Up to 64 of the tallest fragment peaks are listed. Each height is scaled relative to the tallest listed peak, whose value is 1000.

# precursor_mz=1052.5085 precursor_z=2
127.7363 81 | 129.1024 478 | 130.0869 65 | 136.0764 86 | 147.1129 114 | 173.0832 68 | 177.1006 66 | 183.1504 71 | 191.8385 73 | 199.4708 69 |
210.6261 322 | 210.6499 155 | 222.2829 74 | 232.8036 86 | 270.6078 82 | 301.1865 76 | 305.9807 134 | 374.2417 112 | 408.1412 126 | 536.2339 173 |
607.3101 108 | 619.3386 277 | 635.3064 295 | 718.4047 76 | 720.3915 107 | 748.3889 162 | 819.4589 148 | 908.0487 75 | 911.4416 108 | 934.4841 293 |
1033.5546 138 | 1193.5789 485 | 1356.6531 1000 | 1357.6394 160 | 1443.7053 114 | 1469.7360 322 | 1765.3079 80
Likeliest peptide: KYEDVIYC(cam)VDTVSSAGGIK [very likely]
Modifications: carbamidomethylation on C8
Precursor mass error: -8.1 ppm
Protein's organism: Clostridioides difficile
Precursor neutral mass: 2103.002 Da
Order not shown by the fragments: K1-D4, S13-A15, G16-I18
Peak assignments:
ion	m/z
y1-H2O	129.1024
y1-NH3	130.0869
imm(Y)	136.0764
y1	147.1129
y4	374.2417
YED internal	408.1412
b4	536.2339
a5	607.3101
y7	619.3386
b5	635.3064
y8	718.4047
a6	720.3915
b6	748.3889
y9	819.4589
b7	911.4416
y10	934.4841
y11	1033.5546
y12	1193.5789
y13	1356.6531
y14	1469.7360

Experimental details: Sampled organism(s): Clostridioides difficile 630. The sample: strain: 630; material: spores; extract: total spore proteins, urea 8 M. The digest was prepared with trypsin. MS2 spectra: HCD, acquired on Q Exactive HF.